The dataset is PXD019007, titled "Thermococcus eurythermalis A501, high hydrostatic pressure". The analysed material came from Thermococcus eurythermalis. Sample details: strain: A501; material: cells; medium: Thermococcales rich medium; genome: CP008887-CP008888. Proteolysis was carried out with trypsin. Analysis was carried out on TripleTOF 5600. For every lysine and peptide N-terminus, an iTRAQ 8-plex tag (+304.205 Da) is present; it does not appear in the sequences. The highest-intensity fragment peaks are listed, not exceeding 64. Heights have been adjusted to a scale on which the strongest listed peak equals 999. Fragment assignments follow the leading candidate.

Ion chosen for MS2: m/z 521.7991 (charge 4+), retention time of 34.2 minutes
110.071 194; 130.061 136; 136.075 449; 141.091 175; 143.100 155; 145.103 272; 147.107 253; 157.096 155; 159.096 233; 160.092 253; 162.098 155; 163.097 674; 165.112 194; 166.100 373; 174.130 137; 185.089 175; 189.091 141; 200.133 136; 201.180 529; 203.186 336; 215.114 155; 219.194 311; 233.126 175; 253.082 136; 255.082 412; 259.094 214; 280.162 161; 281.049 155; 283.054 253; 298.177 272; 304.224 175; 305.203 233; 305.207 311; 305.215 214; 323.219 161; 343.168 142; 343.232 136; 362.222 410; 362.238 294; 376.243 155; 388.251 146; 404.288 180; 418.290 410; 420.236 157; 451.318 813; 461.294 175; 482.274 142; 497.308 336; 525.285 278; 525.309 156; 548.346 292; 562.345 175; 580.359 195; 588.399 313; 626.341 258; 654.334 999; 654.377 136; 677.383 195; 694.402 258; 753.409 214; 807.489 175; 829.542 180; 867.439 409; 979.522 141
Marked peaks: 451.318 -> y1, 580.359 -> y2, 694.402 -> y3, 807.489 -> y4, 362.238 -> b1, 654.334 -> b3, 753.409 -> b4, 867.439 -> b5, 562.345 -> y2-18, 677.383 -> y3-17, 497.308 -> a2, 626.341 -> a3, 298.177 -> internal LPS, 136.075 -> imm(Y)
Peptide call: GYEVNLPSILNEK, confident
PTMs: only the fixed ones | Calculated mass: 2083.1775 Da | Intensity explained: 31% | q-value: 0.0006 | Protein: Vitamin B12-dependent ribonucleotide reductase (TEU_03710, A0A097QSP7) | Protein positions: 438-450 | Species: Thermococcus eurythermalis | Observed mass: 2083.167 Da